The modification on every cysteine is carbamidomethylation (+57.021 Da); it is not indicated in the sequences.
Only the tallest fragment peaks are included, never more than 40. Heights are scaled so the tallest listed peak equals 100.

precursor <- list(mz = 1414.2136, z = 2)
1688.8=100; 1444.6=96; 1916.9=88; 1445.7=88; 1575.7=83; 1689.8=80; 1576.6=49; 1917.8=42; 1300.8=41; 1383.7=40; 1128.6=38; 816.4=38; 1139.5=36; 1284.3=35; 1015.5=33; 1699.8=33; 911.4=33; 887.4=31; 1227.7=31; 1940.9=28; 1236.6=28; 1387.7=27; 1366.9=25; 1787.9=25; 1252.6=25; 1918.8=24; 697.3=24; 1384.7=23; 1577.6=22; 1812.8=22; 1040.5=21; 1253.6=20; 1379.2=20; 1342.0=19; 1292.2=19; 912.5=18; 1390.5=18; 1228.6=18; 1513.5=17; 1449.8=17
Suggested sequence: AGVKPEDVDEVLMGCVLQAAQGQSVAR (0.99)
Chemical formula: C118H199N35O41S2; Calculated monoisotopic mass: 2826.4004 Da; Precursor mass error: +4.3 ppm; Intensity explained: 85%; Bond coverage: 14 of 26; Protein match: Acetyl-CoA acetyltransferase (B2M23_01195, A0AAC9QRC8); Position in protein: 42-68; Species: Eubacterium limosum; Order not fixed by the main ion series: A1-V3, P5-D7, V8-D9, A20-R27
Interpreted peaks:
1688.8=100 "y16"; 1444.6=96 "y14"; 1916.9=88 "y18"; 1445.7=88 "y14 isotope"; 1575.7=83 "y15"; 1689.8=80 "y16 isotope"; 1576.6=49 "y15 isotope"; 1917.8=42 "y18 isotope"; 1300.8=41 "y24++"; 1383.7=40 "b13"; 1128.6=38 "y11"; 816.4=38 "y8"; 1139.5=36 "b11"; 1284.3=35 "?"; 1015.5=33 "y10"; 1699.8=33 "b16"; 911.4=33 "b9"; 887.4=31 "y9"; 1227.7=31 "y12"; 1940.9=28 "b18"; 1236.6=28 "y23++"; 1387.7=27 "y13"; 1366.9=25 "?"; 1787.9=25 "y17"; 1252.6=25 "b12"; 1918.8=24 "?"; 697.3=24 "b7"; 1384.7=23 "b13 isotope"; 1577.6=22 "?"; 1812.8=22 "b17"; 1040.5=21 "b10"; 1253.6=20 "b12 isotope"; 1379.2=20 "?"; 1342.0=19 "?"; 1292.2=19 "?"; 912.5=18 "b9 isotope"; 1390.5=18 "?"; 1228.6=18 "y12 isotope"; 1513.5=17 "?"; 1449.8=17 "?"

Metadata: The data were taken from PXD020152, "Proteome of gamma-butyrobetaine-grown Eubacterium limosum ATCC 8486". The sample was obtained from Eubacterium limosum. Proteome of Eubacterium limosum grown on gamma-butyrobetaine to identify enzymes for its demethylation. Four biological replicate cultures were analyzed; comparison to lactate-grown cells comes from earlier datasets. Cells lysed (RIPA, urea/thiourea), TCA precipitated, reduced, alkylated, trypsin digested; online 2D LC (high-pH C18 in 8 fractions, then low-pH C18) on Orbitrap Fusion, data-dependent MS/MS. Sample details: strain: ATCC 8486; genome: CP019962.1; material: cells; treatment: gamma-butyrobetaine as growth substrate; dose: 50 mM; medium: defined anaerobic low salt medium. Enzyme: trypsin. These spectra were measured on Orbitrap Fusion. Fragment tolerance: 0.5 m/z.